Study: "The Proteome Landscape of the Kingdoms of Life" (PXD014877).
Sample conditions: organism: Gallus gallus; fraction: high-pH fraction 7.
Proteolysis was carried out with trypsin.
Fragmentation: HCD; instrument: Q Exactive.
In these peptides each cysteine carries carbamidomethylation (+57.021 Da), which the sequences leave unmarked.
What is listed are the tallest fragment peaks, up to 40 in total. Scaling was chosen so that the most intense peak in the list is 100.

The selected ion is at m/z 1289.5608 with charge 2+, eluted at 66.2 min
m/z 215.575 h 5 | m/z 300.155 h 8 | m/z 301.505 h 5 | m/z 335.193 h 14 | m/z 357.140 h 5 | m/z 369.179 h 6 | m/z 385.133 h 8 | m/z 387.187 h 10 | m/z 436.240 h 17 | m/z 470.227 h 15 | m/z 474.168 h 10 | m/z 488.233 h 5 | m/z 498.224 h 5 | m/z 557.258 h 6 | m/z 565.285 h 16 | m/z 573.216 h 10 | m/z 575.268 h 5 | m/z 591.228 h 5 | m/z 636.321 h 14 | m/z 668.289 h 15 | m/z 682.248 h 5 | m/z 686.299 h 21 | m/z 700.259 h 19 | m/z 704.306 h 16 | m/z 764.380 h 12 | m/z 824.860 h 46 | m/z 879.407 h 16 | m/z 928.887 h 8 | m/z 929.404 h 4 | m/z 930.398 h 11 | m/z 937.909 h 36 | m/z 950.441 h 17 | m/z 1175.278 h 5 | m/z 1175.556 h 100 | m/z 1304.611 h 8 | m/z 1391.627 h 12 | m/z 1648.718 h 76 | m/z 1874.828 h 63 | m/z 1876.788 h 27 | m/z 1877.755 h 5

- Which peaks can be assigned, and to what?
  335.193 is y3 | 436.240 is y4 | 565.285 is y5 | 636.321 is y6 | 764.380 is y7 | 879.407 is y8 | 950.441 is y9 | 1175.556 is y11 | 1304.611 is y12 | 1391.627 is y13 | 1648.718 is y15 | 824.860 is y15^2 | 1874.828 is y17 | 937.909 is y17^2 | 300.155 is b3 | 387.187 is b4 | 488.233 is b5 | 575.268 is b6 | 704.306 is b7 | 930.398 is b9 | 929.404 is y17-17^2 | 369.179 is b4-18 | 470.227 is b5-18 | 557.258 is b6-18 | 686.299 is b7-18 | 474.168 is int. EPCS | 700.259 is int. PEPCSE

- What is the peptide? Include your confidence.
  ADISTSEPEPCSEPQADQAETSTK
How sure: 0.99
Other possibilities: none in contention

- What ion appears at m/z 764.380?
  mz=764.380; ion=y7; description=the last 7 residues (QAETSTK), charge 1+

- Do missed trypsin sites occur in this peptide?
  No missed sites.